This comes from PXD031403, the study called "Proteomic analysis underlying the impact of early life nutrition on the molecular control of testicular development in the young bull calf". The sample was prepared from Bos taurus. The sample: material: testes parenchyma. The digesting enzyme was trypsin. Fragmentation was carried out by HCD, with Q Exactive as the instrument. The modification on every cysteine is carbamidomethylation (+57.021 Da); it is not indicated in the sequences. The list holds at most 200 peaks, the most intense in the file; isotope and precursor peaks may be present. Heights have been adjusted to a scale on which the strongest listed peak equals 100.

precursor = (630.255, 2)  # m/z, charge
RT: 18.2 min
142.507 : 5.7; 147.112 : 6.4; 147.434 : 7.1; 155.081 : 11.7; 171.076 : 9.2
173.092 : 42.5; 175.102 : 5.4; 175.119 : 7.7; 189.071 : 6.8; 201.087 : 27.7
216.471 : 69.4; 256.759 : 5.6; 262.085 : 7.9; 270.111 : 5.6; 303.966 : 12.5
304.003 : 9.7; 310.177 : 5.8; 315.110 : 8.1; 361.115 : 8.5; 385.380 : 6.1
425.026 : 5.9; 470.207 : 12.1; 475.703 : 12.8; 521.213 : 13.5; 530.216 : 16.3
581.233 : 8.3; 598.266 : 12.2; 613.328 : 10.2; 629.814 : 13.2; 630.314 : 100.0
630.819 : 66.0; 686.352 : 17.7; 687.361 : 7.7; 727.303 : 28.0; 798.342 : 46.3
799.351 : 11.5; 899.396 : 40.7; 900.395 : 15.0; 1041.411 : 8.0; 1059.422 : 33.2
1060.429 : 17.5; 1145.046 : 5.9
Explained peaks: 147.112 is y1, 310.177 is y2, 470.207 is y3, 598.266 is y4, 727.303 is y5, 798.342 is y6, 899.396 is y7, 1059.422 is y8, 530.216 is y8 2+, 201.087 is b2, 361.115 is b3, 581.233 is y4-NH3, 1041.411 is y8-H2O, 521.213 is y8-H2O 2+, 173.092 is a2, 262.085 is CT internal, 799.351 is y6 iso1, 900.395 is y7 iso1, 1060.429 is y8 iso1
Likeliest peptide: AECTAEQCYK 0.99
Molecular formula: C50H78N14O20S2 | Bonds covered: 8 of 9 | Protein match: Malic enzyme (ME1, B8Y898) | Location: 413-422 | Taxon: Bos taurus | Observed mass: 1258.495 Da